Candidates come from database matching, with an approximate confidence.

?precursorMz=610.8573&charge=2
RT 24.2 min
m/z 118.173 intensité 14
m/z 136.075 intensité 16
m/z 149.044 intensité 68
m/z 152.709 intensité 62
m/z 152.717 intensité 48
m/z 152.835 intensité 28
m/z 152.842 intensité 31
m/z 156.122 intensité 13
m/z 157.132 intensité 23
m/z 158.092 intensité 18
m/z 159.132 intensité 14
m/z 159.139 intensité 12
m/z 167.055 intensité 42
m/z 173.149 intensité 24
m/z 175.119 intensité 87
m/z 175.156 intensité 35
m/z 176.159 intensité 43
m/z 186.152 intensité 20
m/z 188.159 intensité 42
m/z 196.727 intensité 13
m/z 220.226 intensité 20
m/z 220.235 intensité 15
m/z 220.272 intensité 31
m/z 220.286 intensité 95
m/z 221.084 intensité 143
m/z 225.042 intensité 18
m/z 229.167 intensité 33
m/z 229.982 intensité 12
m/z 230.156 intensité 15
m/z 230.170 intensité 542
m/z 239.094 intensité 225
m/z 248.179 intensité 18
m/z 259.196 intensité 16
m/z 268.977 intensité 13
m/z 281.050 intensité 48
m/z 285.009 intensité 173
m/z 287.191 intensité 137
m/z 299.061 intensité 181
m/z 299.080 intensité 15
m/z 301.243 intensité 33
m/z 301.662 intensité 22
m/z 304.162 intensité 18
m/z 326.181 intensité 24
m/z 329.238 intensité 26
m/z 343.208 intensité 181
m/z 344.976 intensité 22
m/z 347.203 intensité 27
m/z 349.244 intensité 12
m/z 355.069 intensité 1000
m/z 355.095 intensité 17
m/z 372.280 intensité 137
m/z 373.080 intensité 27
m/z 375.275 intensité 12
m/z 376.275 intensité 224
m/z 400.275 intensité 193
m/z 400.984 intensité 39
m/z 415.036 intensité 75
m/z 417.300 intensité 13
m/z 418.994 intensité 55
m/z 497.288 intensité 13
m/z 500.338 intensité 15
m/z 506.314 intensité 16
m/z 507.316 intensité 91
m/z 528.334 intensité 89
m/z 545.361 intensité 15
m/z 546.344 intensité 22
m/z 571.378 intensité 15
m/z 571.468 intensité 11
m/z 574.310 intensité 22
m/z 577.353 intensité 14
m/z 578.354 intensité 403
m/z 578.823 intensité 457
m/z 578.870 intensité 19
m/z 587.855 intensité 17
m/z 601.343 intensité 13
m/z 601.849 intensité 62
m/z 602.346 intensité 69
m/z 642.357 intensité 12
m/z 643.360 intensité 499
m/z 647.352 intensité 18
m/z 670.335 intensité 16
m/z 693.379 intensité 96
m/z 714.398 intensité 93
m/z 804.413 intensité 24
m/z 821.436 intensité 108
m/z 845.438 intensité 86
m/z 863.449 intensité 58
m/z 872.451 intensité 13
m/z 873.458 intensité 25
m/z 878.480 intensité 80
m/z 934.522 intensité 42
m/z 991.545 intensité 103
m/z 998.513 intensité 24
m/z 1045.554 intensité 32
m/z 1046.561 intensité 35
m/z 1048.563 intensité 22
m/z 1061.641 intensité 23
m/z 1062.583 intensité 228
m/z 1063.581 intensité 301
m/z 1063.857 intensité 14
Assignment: [TMT6plex]-GIQDAMK[TMT6plex] (firm)
Elemental formula: C47[13C]8H95N11[15N]2O15S; Monoisotopic mass: 1219.7000 Da; Precursor mass error: +0.0 ppm; From protein: Elongation factor G (fusA, A0A6P1ZH09); Protein's organism: Oceanidesulfovibrio marinus
Assignments:
376.275: y(1)
507.316: y(2)
578.354: y(3)
693.379: y(4)
821.436: y(5)
934.522: y(6)
287.191: b(1)
400.275: b(2)
528.334: b(3)
643.360: b(4)
714.398: b(5)
845.438: b(6)
804.413: y(5)-NH3
259.196: a(1)
372.280: a(2)
500.338: a(3)
601.849: parent-H2O++
602.346: parent-NH3++
230.170: cleaved tag

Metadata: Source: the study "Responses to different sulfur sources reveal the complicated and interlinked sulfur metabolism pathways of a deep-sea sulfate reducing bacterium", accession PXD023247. Organism(s): Oceanidesulfovibrio marinus. Recorded for this sample: run type: fraction series; strain: CS1; material: cells. Proteins were cut into peptides with trypsin. Instrument: Q Exactive Plus, HCD.